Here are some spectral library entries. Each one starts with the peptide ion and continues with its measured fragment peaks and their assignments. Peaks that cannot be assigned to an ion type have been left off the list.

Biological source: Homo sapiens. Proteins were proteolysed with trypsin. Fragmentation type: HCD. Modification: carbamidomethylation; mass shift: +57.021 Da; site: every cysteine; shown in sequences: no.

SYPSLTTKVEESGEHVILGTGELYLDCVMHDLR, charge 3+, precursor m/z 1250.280
110.071 ... 189 Imm-H
175.119 ... 159 y1
185.092 ... 173 int PS
215.139 ... 172 int LT
223.108 ... 688 a2
251.103 ... 244 b2
288.203 ... 843 y2
399.224 ... 153 int PSLT
403.229 ... 187 y3
417.176 ... 108 b4-H2O
530.260 ... 152 b5-H2O
540.289 ... 229 y4
548.270 ... 95 b5
628.367 ... 184 int PSLTTK
671.329 ... 210 y5
770.397 ... 92 y6
823.388 ... 1000 b15(2+)
872.923 ... 870 b16(2+)
889.914 ... 91 y15(2+)
929.466 ... 735 b17(2+)
977.529 ... 173 b9
986.007 ... 459 b18(2+)
1002.998 ... 97 y17(2+)
1045.454 ... 303 y8
1106.568 ... 116 b10
1121.062 ... 98 y19(2+)
1158.070 ... 126 b22(2+)
1158.539 ... 270 y9
1166.911 ... 478 y31(3+)
1214.614 ... 143 b23(2+)
1235.609 ... 101 b11
1244.280 ... 88 precursor-H2O(3+)
1321.600 ... 355 y10
1434.685 ... 149 y11
1508.711 ... 95 b14
1620.739 ... 125 y13
1760.822 ... 90 y15-H2O
1778.818 ... 249 y15
Confidence: almost certain

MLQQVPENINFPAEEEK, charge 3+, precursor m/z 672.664
141.102 ... 69 int PA-CO
147.112 ... 191 y1
169.097 ... 97 int PA
197.128 ... 116 int VP
199.107 ... 149 int PE-CO
200.139 ... 142 int QV-CO
217.137 ... 266 a2
227.102 ... 206 int PE
228.134 ... 174 int QV
242.149 ... 87 int LQ
245.131 ... 124 b2
257.124 ... 215 int QQ
258.145 ... 88 y2-H2O
276.155 ... 72 y2
298.141 ... 120 int PAE
341.145 ... 406 int PEN
356.191 ... 74 int QQV
370.207 ... 80 int LQQ
373.189 ... 124 b3
387.188 ... 108 y3-H2O
405.197 ... 79 y3
427.182 ... 151 int PAEE
454.230 ... 107 int QVPE
501.248 ... 173 b4
534.244 ... 127 y4
556.225 ... 89 int PAEEE
568.272 ... 102 int PENIN
572.322 ... 95 a5
583.293 ... 90 b5-NH3
600.319 ... 338 b5
605.275 ... 140 y5
702.330 ... 1000 y6
715.337 ... 87 int PENINF
849.394 ... 279 y7
940.447 ... 95 b8
946.415 ... 81 y8-NH3
963.442 ... 362 y8
Confidence: almost certain

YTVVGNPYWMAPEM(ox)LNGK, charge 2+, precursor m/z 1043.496
129.102 ... 304 y1-H2O
136.076 ... 196 Imm-Y
147.112 ... 85 y1
204.134 ... 78 y2
247.108 ... 304 b2-H2O
261.124 ... 61 int PY
265.119 ... 187 b2
271.140 ... 66 int VGN
318.179 ... 174 y3
346.176 ... 759 b3-H2O
364.187 ... 284 b3
435.258 ... 76 a4
463.254 ... 92 b4
578.302 ... 80 y5
616.311 ... 215 b6-H2O
617.292 ... 348 b6-NH3
634.319 ... 90 b6
649.280 ... 93 int PYWMA
726.839 ... 111 y12(2+)
740.390 ... 249 y7-CH4SO
804.394 ... 1000 y7
811.426 ... 101 y8-CH4SO
875.431 ... 788 y8
877.399 ... 97 b8-NH3
1006.465 ... 570 y9
1034.499 ... 227 precursor-H2O(2+)
1192.558 ... 368 y10
1355.622 ... 81 y11
1388.671 ... 277 y12-CH4SO
1452.660 ... 906 y12
1623.722 ... 232 y14
Confidence: almost certain